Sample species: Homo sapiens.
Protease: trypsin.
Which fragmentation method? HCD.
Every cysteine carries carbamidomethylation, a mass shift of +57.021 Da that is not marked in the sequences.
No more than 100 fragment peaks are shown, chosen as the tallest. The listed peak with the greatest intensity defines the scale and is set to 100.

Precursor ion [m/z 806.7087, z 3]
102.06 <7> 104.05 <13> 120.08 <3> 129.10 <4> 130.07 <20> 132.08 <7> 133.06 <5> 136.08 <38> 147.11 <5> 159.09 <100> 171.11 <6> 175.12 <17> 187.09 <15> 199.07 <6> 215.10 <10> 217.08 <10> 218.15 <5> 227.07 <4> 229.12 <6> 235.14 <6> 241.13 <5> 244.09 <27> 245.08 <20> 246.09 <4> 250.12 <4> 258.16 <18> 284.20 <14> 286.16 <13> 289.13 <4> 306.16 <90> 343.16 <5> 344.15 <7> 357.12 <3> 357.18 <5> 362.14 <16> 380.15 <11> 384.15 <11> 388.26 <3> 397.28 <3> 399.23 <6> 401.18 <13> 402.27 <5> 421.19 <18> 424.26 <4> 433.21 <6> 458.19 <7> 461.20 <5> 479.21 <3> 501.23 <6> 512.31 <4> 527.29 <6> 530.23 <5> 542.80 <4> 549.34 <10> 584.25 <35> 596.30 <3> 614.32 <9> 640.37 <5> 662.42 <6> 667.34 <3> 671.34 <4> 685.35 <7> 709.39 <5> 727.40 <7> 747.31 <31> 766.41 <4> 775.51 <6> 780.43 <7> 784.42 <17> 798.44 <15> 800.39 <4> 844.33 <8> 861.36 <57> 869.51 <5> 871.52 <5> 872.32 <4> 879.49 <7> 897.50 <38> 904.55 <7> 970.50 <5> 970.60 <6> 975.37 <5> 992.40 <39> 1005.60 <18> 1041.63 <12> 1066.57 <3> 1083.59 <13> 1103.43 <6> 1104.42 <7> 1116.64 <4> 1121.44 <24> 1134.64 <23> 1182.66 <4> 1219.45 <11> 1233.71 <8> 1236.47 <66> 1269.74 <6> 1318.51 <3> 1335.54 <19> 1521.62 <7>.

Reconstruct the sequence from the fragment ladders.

Since the precursor at m/z 806.7087 has charge 3+, its neutral mass is 2417.104 Da.

With water plus a proton (19.018) as the starting point, the y ladder from the C-terminus reads:
y1 175.12: +156.10 = R
y2 306.16: +131.04 = M
y3 421.19: +115.03 = D
y4 584.25: +163.06 = Y
y5 747.31: +163.06 = Y
y6 861.36: +114.05 = N
y7 992.40: +131.04 = M
y8 1121.44: +129.04 = E
y9 1236.47: +115.03 = D
y10 1335.54: +99.07 = V
y11 1521.62: +186.08 = W
Whole peptide (MH+) minus the last y ion: 896.49 = an unassigned stretch

b series read N-terminus first; origin at a proton (1.007):
b2 171.11: +170.10 = tentatively A + V, or G + L/I, order unknown
b3 284.20: +113.09 = L/I
b4 397.28: +113.08 = L/I
b5 512.31: +115.03 = D
b6 640.37: +128.06 = Q
b7 727.40: +87.03 = S
b8 798.44: +71.04 = A
b9 897.50: +99.06 = V
b10 1083.59: +186.09 = W
b11 1182.66: +99.07 = V

The steps fix <gap 170.10>LLDQSAVWVDEMNYYDMR, where a mass stands for residues that they leave open. L is written for L/I.

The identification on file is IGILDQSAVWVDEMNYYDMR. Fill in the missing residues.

170.10 = IG (calculated 170.106)
The whole peptide comes to 2417.103 Da, against 2417.104 measured.

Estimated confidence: 0.99
Explained peaks:
Imm-E 102.06
Imm-M 104.05
Imm-Y 136.08
Imm-W 159.09
b2 171.11
y1 175.12
internal-VD 215.10
internal-DE-CO 217.08
internal-DE-H2O 227.07
internal-LD 229.12
internal-DQ 244.09
internal-DE 245.08
internal-MN 246.09
internal-VW-CO 258.16
b3 284.20
internal-VW 286.16
y2-NH3 289.13
y2 306.16
internal-VDE 344.15
internal-LDQ 357.18
b4 397.28
internal-GILD 399.23
internal-WVD 401.18
y3 421.19
b5 512.31
internal-WVDE 530.23
y4 584.25
b6 640.37
b7-H2O 709.39
b7 727.40
y5 747.31
b8-H2O 780.43
b8 798.44
y6-NH3 844.33
y6 861.36
a9 869.51
b9-H2O 879.49
b9 897.50
y7-NH3 975.37
y7 992.40
b10-NH3 1066.57
b10 1083.59
y8-H2O 1103.43
y8-NH3 1104.42
y8 1121.44
b11 1182.66
y9-NH3 1219.45
y9 1236.47
y10-NH3 1318.51
y10 1335.54
y11 1521.62